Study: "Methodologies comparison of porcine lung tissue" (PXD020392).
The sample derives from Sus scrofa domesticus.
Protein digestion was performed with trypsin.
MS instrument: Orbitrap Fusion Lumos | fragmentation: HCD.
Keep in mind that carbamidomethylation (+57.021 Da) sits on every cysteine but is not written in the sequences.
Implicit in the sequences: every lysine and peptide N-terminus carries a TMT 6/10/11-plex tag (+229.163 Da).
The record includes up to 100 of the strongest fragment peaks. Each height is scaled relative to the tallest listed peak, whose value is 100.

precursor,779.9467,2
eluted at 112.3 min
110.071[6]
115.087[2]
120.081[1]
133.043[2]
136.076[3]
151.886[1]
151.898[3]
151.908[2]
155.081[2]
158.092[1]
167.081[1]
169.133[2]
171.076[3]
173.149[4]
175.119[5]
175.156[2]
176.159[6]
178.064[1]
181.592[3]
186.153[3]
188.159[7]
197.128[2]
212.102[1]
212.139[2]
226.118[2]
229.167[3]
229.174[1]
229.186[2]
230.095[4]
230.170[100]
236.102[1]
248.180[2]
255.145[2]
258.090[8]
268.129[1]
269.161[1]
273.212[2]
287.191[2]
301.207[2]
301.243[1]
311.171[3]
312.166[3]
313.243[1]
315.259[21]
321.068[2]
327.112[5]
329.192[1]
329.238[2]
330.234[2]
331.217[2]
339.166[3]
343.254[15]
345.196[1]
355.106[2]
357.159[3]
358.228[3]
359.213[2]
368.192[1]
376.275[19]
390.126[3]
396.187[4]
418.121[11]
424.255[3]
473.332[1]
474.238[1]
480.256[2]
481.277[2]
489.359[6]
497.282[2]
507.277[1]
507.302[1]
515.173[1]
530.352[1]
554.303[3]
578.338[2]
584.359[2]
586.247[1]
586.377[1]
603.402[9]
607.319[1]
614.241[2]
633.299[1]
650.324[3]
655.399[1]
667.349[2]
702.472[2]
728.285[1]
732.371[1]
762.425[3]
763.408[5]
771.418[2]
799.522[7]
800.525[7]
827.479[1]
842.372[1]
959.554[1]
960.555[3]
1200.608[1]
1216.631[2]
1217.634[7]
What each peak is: 133.043 is Imm-C(cam) | 230.170 is intact tag | 311.171 is int PVN | 315.259 is a_1 | 343.254 is b_1 | 357.159 is int CPV | 376.275 is y_1 | 418.121 is int PCC | 424.255 is int PVNL | 489.359 is y_2 | 515.173 is int PCCP | 586.377 is y_3-NH3 | 603.402 is y_3 | 614.241 is int PCCPV | 702.472 is y_4 | 728.285 is int PCCPVN | 799.522 is y_5 | 959.554 is y_6 | 1216.631 is y_8
Candidate: IPCCPVNLK, probability 99%
Error: +0.7 ppm | Explained intensity: 52% | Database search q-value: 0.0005